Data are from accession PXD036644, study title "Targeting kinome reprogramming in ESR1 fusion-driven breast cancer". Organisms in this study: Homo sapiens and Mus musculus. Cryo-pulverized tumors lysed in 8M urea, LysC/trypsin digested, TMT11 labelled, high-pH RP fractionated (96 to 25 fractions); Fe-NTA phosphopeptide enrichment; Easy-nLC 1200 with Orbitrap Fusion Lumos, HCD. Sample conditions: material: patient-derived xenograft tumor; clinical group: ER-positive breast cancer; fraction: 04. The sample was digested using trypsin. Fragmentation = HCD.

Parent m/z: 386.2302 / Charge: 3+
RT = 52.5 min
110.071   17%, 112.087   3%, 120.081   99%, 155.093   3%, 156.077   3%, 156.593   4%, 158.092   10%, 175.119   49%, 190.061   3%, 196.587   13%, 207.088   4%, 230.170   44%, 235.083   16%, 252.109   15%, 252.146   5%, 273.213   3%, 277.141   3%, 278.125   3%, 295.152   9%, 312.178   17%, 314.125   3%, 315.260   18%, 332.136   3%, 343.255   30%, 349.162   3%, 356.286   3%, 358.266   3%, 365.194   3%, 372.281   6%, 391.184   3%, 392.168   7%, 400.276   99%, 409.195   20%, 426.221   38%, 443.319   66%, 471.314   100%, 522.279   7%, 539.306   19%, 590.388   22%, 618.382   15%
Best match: [TMT6plex]-LGAFLNHR [almost certain]
Molecular formula: C50[13C]4H86N15[15N]O12
Monoisotopic mass: 1155.6716 Da
Intensity explained: 90%
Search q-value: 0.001
Organism: Homo sapiens
Observed mass: 1155.669 Da
Order taken from the database: none
Fragment annotation: 175.119: y1, 312.178: y2, 156.593: y2^2, 426.221: y3, 539.306: y4, 343.255: b1, 400.276: b2, 471.314: b3, 618.382: b4, 158.092: y1-NH3, 295.152: y2-NH3, 409.195: y3-NH3, 522.279: y4-NH3, 315.260: a1, 372.281: a2, 443.319: a3, 590.388: a4, 252.109: NH internal, 365.194: LNH internal, 110.071: immonium H, 112.087: immonium R-NH3, 120.081: immonium F, 230.170: intact tag